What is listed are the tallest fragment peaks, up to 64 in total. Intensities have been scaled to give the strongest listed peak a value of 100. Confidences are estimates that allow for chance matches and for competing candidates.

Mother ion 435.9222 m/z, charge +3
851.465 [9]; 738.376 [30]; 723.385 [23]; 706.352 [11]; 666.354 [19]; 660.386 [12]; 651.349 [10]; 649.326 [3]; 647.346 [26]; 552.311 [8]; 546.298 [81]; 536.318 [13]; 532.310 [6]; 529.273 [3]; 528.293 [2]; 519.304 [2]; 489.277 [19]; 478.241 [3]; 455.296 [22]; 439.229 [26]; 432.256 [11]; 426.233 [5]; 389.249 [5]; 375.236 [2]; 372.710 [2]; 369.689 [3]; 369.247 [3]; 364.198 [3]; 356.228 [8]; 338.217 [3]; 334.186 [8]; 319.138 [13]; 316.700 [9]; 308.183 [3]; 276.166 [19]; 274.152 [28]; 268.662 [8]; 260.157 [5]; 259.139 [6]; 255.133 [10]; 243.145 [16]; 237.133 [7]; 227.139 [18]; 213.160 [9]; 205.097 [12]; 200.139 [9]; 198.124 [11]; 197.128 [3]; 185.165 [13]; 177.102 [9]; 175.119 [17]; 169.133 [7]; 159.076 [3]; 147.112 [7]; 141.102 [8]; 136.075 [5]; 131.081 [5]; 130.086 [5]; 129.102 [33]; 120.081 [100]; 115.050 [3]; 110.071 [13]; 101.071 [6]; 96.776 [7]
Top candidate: (cam)-GKLVLSDFNKK [0.70] / GK(cam)LVLSDFNKK [0.15]
Too few site-determining ions to place the modification firmly.
Neutral mass: 1304.745 Da
Fragment ions (best match): y1 147.112; y3 389.249; y4 536.318; y4^2 268.662; y5 651.349; y6 738.376; y6^2 369.689; y7 851.465; y7^2 426.233; y9^2 532.310; b1 115.050; b2 243.145; b3 356.228; b4 455.296; y1-18 129.102; y1-17 130.086; b3-18 338.217; imm(F) 120.081

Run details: Protease: trypsin. The instrument was Q Exactive, and the fragmentation method was HCD.